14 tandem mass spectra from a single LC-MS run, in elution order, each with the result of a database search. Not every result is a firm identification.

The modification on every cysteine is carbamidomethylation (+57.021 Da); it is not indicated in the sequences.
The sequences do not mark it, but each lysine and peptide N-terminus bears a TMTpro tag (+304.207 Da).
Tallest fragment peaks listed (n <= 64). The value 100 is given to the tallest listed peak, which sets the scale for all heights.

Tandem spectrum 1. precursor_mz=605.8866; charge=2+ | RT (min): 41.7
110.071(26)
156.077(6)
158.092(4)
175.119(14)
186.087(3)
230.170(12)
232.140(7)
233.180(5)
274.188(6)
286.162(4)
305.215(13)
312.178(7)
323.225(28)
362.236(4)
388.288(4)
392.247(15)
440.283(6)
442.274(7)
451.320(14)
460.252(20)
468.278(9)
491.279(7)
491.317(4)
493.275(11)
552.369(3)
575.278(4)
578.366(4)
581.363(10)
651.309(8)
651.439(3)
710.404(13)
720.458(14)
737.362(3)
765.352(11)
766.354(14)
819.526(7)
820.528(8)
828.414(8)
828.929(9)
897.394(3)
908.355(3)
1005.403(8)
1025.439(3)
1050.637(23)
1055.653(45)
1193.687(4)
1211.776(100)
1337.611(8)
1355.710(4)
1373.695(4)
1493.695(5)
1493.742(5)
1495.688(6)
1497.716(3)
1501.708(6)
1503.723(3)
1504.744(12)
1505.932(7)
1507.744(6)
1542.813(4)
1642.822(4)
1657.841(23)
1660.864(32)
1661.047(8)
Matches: no confident match

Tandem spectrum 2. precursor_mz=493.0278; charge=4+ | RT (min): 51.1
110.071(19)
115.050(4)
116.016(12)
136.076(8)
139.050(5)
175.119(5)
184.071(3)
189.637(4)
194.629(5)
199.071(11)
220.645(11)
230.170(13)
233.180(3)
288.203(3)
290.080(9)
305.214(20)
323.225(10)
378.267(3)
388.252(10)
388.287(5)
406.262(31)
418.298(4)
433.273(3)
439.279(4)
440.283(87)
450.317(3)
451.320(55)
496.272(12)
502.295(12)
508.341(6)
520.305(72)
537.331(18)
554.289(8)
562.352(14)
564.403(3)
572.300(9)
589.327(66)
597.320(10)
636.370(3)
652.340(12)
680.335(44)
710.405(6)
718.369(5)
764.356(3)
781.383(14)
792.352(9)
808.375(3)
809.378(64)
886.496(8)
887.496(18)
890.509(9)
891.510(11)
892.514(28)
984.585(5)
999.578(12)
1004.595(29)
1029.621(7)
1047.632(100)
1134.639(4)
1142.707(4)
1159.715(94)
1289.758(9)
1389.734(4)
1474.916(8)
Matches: unidentified

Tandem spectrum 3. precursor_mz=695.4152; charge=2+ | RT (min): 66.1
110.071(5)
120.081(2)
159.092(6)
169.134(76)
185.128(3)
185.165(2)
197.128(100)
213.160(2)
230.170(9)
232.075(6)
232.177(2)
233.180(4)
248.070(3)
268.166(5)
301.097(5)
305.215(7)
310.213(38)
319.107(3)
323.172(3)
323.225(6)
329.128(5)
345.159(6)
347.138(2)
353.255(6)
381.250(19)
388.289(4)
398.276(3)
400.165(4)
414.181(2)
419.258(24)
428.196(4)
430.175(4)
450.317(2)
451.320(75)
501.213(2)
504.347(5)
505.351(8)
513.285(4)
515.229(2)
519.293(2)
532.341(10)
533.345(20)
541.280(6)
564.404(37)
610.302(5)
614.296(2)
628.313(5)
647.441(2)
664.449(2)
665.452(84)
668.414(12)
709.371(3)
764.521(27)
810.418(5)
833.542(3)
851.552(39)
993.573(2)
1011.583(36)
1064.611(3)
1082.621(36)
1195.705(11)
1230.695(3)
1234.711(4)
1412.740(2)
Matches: not identified

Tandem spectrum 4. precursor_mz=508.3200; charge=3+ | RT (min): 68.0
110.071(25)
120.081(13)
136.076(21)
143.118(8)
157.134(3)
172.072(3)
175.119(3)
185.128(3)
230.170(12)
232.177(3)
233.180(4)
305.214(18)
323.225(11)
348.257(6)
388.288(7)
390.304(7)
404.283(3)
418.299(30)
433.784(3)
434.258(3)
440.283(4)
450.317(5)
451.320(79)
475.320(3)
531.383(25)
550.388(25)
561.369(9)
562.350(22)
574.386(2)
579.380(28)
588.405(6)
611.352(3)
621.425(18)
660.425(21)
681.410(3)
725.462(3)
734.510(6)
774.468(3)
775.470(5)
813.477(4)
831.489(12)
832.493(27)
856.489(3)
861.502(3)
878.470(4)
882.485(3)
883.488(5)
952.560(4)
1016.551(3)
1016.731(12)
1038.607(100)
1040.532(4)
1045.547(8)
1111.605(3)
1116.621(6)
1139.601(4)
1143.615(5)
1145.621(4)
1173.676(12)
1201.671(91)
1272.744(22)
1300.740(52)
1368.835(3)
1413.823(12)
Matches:
1. IIENGIQK (0.98)
Peak labels: y1 (451.320), y2 (579.380), b1 (418.299), b2 (531.383), b3 (660.425), b4 (774.468), b5 (831.489), y2-H2O (561.369), y2-NH3 (562.350), b5-H2O (813.477), a1 (390.304), intact tag (305.214)

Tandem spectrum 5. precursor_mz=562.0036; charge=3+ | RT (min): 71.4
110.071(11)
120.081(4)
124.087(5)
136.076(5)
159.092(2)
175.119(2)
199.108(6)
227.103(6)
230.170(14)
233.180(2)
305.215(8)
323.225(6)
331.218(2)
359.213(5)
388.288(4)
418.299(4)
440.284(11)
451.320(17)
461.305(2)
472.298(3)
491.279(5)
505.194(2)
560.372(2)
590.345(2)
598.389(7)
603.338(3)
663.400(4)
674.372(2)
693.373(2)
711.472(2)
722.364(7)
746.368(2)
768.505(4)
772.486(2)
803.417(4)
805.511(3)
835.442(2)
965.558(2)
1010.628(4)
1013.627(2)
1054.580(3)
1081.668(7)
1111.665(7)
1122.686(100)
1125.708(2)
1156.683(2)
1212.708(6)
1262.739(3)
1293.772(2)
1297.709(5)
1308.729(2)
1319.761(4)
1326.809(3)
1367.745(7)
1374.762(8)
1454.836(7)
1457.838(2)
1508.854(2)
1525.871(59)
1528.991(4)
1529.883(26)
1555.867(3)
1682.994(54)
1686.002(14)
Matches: unknown

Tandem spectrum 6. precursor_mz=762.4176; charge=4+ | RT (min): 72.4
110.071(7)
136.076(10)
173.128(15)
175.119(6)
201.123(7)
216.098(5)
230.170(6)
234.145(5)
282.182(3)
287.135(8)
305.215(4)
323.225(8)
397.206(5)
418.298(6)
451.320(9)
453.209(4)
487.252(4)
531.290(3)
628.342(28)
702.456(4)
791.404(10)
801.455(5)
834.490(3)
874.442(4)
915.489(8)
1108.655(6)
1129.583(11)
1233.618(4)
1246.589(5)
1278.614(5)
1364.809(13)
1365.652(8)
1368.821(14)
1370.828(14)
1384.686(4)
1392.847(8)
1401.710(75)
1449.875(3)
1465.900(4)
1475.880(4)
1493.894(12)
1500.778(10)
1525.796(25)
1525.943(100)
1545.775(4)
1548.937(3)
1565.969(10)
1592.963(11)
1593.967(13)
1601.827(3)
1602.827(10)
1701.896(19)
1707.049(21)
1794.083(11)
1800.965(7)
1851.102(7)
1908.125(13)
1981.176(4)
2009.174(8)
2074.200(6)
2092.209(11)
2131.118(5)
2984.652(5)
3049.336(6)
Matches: no peptide assigned

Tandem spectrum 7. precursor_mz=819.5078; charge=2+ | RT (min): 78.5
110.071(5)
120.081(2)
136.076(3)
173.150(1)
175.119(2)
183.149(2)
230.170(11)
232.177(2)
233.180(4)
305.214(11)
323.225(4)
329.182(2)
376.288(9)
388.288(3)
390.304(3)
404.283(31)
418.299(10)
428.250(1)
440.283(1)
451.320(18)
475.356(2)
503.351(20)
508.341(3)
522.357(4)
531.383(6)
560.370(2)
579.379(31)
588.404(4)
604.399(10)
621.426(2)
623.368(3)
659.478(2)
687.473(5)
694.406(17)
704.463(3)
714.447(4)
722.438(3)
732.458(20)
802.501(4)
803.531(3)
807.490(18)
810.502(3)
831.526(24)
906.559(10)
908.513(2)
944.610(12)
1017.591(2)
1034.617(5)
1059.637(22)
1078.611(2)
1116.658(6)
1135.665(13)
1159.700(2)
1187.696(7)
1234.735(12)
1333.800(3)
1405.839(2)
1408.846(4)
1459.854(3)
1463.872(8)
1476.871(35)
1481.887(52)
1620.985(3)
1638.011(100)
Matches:
1. VVTLGLGDAGK (0.55)
2. VVTLGLDGAGK (0.15)
The order of two neighbouring residues is in doubt.
Peak labels for the first candidate: y1 (451.320), y2 (508.341), y3 (579.379), y4 (694.406), y8 (1034.617), y9 (1135.665), y10 (1234.735), b1 (404.283), b2 (503.351), b3 (604.399), b7 (944.610), b8 (1059.637), b10 (1187.696), y8-NH3 (1017.591), a1 (376.288), a2 (475.356), a10 (1159.700), precursor-H2O^2+ (810.502), precursor (1638.011), intact tag (305.214)

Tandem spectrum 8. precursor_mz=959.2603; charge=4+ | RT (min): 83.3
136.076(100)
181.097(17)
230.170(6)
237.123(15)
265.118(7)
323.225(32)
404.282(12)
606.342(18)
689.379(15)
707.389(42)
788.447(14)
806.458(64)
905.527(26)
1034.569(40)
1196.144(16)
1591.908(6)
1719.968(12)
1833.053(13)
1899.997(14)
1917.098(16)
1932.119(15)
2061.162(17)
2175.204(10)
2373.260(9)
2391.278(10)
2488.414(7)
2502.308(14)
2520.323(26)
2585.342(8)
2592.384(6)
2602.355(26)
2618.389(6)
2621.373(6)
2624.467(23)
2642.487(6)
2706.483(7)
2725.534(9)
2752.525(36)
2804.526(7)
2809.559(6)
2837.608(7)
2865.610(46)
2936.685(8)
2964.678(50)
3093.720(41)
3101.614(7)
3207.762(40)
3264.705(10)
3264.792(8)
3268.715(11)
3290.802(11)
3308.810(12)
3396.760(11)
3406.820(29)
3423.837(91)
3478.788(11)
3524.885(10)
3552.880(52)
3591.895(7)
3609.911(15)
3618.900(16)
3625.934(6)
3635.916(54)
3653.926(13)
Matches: unidentified

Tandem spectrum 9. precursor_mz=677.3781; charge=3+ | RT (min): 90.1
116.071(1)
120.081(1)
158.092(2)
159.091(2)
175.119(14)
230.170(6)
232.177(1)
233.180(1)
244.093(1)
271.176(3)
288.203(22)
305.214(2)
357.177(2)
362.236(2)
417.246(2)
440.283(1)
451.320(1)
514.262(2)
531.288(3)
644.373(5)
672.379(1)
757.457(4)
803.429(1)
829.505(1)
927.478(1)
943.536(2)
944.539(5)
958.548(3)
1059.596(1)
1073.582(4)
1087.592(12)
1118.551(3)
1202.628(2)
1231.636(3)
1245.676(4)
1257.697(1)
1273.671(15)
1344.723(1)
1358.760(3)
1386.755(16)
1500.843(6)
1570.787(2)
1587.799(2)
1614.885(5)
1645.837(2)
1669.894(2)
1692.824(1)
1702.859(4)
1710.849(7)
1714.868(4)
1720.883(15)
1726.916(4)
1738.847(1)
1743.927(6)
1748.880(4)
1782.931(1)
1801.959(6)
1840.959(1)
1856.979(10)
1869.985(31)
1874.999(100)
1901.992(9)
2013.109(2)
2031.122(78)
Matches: no peptide assigned

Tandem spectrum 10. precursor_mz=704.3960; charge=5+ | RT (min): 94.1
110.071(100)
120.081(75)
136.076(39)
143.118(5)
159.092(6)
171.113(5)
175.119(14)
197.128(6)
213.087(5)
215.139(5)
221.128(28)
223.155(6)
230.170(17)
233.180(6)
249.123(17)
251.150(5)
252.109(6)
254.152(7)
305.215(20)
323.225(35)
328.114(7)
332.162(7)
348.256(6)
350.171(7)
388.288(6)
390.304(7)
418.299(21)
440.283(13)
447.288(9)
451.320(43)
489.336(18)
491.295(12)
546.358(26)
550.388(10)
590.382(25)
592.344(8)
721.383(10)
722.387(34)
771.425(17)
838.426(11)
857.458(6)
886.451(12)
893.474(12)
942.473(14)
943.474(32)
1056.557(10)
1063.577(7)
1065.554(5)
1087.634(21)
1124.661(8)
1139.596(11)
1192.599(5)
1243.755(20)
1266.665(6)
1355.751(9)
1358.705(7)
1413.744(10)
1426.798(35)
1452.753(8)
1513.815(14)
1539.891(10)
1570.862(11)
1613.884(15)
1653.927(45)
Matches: no confident match

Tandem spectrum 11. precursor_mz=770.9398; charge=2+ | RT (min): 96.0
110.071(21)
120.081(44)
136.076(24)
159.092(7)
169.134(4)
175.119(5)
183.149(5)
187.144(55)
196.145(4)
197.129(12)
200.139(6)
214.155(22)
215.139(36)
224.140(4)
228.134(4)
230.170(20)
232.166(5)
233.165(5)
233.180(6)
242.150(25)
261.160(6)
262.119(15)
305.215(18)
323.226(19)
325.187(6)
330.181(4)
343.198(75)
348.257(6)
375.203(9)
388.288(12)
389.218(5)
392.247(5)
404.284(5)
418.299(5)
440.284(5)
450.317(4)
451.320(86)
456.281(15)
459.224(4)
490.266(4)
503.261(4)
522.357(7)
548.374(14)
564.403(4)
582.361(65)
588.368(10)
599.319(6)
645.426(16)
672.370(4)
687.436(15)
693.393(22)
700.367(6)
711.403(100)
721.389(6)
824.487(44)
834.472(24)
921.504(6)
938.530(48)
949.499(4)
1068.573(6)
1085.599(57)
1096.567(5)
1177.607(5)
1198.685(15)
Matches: no confident match

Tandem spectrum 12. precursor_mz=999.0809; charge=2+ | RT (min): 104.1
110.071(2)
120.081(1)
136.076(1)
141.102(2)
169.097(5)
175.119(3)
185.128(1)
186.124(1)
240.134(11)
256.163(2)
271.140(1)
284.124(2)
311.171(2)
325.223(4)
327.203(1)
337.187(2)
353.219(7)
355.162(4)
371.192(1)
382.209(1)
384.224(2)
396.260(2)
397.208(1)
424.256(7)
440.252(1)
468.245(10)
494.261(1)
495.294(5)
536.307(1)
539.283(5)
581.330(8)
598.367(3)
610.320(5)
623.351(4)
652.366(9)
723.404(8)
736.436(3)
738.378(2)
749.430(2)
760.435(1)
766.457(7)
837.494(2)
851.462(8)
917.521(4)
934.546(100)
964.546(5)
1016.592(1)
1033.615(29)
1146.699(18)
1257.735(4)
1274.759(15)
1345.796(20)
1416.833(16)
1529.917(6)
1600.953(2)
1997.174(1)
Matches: not identified

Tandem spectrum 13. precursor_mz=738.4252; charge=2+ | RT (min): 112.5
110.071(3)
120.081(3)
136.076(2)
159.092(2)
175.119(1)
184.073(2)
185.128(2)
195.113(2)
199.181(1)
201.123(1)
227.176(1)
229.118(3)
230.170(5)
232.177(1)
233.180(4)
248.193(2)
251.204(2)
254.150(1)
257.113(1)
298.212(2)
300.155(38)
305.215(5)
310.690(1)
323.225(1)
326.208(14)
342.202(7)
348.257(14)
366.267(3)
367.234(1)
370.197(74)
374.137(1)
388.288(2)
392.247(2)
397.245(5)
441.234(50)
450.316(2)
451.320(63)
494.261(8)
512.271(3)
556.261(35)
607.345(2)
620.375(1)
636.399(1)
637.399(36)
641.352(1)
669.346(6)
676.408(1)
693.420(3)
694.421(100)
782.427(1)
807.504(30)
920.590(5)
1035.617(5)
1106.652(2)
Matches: no reliable match

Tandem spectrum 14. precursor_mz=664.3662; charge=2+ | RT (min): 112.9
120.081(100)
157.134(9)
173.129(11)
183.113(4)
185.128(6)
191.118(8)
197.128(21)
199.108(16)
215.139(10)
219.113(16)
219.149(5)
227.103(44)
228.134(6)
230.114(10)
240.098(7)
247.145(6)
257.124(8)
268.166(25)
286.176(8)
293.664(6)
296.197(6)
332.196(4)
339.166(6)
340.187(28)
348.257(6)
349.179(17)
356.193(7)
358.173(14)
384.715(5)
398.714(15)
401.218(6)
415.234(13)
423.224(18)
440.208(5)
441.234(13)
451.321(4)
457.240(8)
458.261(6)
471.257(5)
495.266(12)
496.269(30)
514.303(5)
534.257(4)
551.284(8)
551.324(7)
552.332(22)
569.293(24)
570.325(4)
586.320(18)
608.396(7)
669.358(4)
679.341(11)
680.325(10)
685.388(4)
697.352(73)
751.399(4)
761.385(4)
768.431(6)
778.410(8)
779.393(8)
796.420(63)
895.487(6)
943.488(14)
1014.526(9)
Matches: no peptide assigned

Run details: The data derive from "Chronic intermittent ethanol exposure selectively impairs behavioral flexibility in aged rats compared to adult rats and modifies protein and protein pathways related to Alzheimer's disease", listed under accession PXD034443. The sample originates from Rattus norvegicus. Sample details: material: hippocampus; time: young adult (8 weeks old at start); tmt mix: ethanol gavage and water gavage rats; fraction: 8. Digested with trypsin. The instrument in this experiment was Q Exactive HF.